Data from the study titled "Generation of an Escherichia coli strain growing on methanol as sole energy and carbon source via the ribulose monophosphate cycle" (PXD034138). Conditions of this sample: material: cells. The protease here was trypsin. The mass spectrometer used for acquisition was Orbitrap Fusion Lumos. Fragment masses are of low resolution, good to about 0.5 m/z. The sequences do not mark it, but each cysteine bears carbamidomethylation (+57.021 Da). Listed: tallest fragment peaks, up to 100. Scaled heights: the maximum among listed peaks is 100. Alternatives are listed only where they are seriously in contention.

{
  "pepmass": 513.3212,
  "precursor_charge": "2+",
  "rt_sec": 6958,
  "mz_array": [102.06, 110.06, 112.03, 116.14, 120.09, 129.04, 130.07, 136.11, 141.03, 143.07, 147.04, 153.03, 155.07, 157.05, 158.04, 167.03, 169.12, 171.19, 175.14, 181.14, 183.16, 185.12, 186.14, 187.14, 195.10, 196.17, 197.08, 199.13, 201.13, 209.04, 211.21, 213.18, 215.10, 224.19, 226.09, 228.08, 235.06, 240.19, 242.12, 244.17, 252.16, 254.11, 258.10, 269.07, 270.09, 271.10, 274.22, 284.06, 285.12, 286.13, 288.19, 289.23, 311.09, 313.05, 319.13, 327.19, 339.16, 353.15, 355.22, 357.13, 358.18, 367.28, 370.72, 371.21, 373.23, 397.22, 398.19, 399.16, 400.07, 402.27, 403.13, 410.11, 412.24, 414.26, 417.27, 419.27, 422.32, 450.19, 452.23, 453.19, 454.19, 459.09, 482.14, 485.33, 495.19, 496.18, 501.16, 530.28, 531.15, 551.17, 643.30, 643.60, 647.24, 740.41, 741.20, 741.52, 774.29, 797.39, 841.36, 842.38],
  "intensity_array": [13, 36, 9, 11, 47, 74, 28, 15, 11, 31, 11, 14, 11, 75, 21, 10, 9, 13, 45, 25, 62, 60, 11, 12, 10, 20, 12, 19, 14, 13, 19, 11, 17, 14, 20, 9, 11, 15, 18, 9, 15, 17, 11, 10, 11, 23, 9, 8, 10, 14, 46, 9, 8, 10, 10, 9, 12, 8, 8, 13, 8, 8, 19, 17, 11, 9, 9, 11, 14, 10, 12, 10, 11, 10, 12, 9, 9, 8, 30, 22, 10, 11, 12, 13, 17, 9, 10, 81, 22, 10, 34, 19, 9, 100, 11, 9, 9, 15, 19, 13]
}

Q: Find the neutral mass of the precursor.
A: (m/z − 1.00728) × 2 = 1024.628 Da.

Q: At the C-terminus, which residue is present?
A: Arginine (R)

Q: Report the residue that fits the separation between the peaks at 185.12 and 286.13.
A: The difference is 101.01, which corresponds to threonine (T), residue mass 101.05.

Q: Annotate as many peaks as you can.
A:
* 175.14 = y1
* 288.19 = y2
* 417.27 = y3
* 530.28 = y4
* 643.30 = y5
* 740.41 = y6
* 185.12 = b2
* 286.13 = b3
* 167.03 = b2-18
* 258.10 = a3
* 157.05 = a2 or y1-18
* 531.15 = y4 13C

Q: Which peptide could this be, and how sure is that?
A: ALTPLLEIR
Probability: 0.99
Also possible: n/a

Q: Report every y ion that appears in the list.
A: y1, y2, y3, y4, y5 and y6.

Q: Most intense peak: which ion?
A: m/z: 740.41 | Ion: y6 | Description: the last 6 residues (PLLEIR), charge 1+

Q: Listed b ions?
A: b2 and b3.